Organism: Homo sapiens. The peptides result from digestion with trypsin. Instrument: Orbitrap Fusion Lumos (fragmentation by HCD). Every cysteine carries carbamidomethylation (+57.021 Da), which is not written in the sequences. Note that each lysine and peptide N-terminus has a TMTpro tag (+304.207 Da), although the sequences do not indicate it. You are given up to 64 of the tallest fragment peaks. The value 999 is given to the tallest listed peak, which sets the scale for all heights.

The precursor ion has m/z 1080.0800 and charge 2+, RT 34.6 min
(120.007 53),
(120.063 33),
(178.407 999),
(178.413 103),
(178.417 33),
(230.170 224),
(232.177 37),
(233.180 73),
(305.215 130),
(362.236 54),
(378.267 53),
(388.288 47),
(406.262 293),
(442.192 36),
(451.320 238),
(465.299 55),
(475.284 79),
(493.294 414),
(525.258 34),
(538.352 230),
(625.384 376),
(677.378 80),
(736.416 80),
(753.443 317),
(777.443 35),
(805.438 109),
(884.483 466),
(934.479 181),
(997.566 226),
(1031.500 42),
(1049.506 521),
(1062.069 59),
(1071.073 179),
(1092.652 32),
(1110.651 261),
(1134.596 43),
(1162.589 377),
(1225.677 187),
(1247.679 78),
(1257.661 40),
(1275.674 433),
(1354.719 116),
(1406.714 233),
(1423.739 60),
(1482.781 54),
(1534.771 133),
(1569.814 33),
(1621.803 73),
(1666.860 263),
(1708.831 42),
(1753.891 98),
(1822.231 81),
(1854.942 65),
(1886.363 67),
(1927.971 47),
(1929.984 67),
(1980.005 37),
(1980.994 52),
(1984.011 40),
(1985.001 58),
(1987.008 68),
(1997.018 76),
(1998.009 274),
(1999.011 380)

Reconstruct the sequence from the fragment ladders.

The precursor has m/z 1080.0800 and charge 2+, which gives a neutral mass of 2158.145 Da.

y series | from C-terminus | start H2O + H+ (19.018):
y1 451.320: +432.302 = K(+304.21)
y2 538.352: +87.032 = S
y3 625.384: +87.032 = S
y4 753.443: +128.059 = Q
y5 884.483: +131.040 = M
y6 997.566: +113.083 = L/I
y7 1110.651: +113.085 = L/I
y8 1225.677: +115.026 = D
y9 1354.719: +129.042 = E
y10 1482.781: +128.062 = Q
y11 1569.814: +87.033 = S
y12 1666.860: +97.046 = P
y13 1753.891: +87.031 = S
Between the last y ion and the whole peptide (MH+): 405.26 = T with the terminal +304.21

For the b series, read from the N-terminus and start from a proton (1.007):
b1 406.262: +405.255 = T with the terminal +304.21
b2 493.294: +87.032 = S
b4 677.378: +184.084 = a gap that could be P + S
b5 805.438: +128.060 = Q
b6 934.479: +129.041 = E
b7 1049.506: +115.027 = D
b8 1162.589: +113.083 = L/I
b9 1275.674: +113.085 = L/I
b10 1406.714: +131.040 = M
b11 1534.771: +128.057 = Q
b12 1621.803: +87.032 = S
b13 1708.831: +87.028 = S
Delta mass, final b ion to full peptide (MH+ minus water): 432.31 = K(+304.21)

The sequence assigned to this spectrum is TSPSQEDLLMQSSK, and its computed mass is 2158.144 Da. The mass differences alone cannot distinguish L from I.

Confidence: 99%
Ion assignments: 305.215 is whole tag; 378.267 is a1+; 406.262 is b1+; 442.192 is int PSQE; 451.320 is y1+; 465.299 is a2+; 475.284 is b2-H2O+; 493.294 is b2+; 538.352 is y2+; 625.384 is y3+; 677.378 is b4+; 736.416 is y4-NH3+; 753.443 is y4+; 777.443 is a5+; 805.438 is b5+; 884.483 is y5+; 934.479 is b6+; 997.566 is y6+; 1031.500 is b7-H2O+; 1049.506 is b7+; 1071.073 is precursor-H2O++; 1110.651 is y7+; 1134.596 is a8+; 1162.589 is b8+; 1225.677 is y8+; 1247.679 is a9+; 1257.661 is b9-H2O+; 1275.674 is b9+; 1354.719 is y9+; 1406.714 is b10+; 1482.781 is y10+; 1534.771 is b11+; 1569.814 is y11+; 1621.803 is b12+; 1666.860 is y12+; 1708.831 is b13+; 1753.891 is y13+